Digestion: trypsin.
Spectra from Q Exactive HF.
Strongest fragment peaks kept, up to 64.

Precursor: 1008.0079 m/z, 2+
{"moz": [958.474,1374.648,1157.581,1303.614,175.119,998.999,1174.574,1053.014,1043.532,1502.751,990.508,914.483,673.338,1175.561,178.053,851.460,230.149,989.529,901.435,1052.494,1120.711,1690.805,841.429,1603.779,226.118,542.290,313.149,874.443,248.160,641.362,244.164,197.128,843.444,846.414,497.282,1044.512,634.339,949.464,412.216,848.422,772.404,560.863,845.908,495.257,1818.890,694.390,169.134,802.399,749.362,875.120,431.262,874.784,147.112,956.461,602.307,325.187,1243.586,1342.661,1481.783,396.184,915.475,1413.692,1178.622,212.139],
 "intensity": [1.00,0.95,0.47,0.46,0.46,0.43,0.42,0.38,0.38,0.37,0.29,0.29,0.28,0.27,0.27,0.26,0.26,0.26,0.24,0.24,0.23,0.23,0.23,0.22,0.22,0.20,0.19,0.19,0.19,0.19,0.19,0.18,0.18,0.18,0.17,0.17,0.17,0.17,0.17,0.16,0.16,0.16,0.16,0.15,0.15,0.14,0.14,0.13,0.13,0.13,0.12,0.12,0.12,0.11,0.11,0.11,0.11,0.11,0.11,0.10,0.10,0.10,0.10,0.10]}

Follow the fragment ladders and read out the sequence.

Precursor m/z 1008.0079, charge 2+, neutral mass 2014.001 Da.

y series, reading in from the C-terminus, initial value water plus a proton (19.018):
y1 175.119: +156.101 = R
y ion 602.307: +427.188 = a stretch that the mass alone does not identify
y ion 673.338: +71.031 = A
y ion 772.404: +99.066 = V
y ion 843.444: +71.040 = A
y ion 914.483: +71.039 = A
y ion 1043.532: +129.049 = E
y ion 1174.574: +131.042 = M
y ion 1303.614: +129.040 = E
y ion 1374.648: +71.034 = A
y ion 1502.751: +128.103 = K
y ion 1818.890: +316.139 = a stretch that the mass alone does not identify
Gap between the last y ion and the whole peptide (MH+): 196.12 = a gap that may be P + V (this step gives no order)

From the N-terminus, the b series, with one proton (1.007) as its origin:
b2 197.128: +196.121 = a gap that may be P + V (this step gives no order)
b3 325.187: +128.059 = Q
b4 412.216: +87.029 = S
b6 641.362: +229.146 = a gap that may be K + T (this step gives no order)
b8 841.429: +200.067 = a gap that may be A + E (this step gives no order)
b ion 1243.586: +402.157 = a stretch that the mass alone does not identify
b ion 1342.661: +99.075 = V
b ion 1413.692: +71.031 = A

Given the precursor mass, the b ion at 412.216 and the y ion at 1502.751 break bonds that are 101.05 apart: T

Sequence with mass gaps: (196.121 Da)QSTKAEMEAAVA(427.188 Da)R.

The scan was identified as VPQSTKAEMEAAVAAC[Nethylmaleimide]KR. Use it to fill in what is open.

The gap of 196.121 is VP, calculated 196.121.
The gap of 427.188 is AC[Nethylmaleimide]K, calculated 427.189.
Total: 2013.998 Da calculated, 2014.001 Da from the precursor.

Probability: 99%
Peak assignments:
y1: 175.119
y4: 602.307
y5: 673.338
y6: 772.404
y7: 843.444
y8: 914.483
y9: 1043.532
y10: 1174.574
y11: 1303.614
y12: 1374.648
y13: 1502.751
y14: 1603.779
y14++: 802.399
y15: 1690.805
y15++: 845.908
y16: 1818.890
y17++: 958.474
b2: 197.128
b3: 325.187
b4: 412.216
b6: 641.362
b8: 841.429
b12: 1243.586
b13: 1342.661
b14: 1413.692
y16-NH3++: 901.435
y17-H2O++: 949.464
b5-H2O: 495.257
b7-H2O: 694.390
a2: 169.134
precursor-H2O++: 998.999
int TK-H2O: 212.139
int PQ: 226.118
int TK: 230.149
int PQS: 313.149
int PQSTK: 542.290
y15++ iso1: 846.414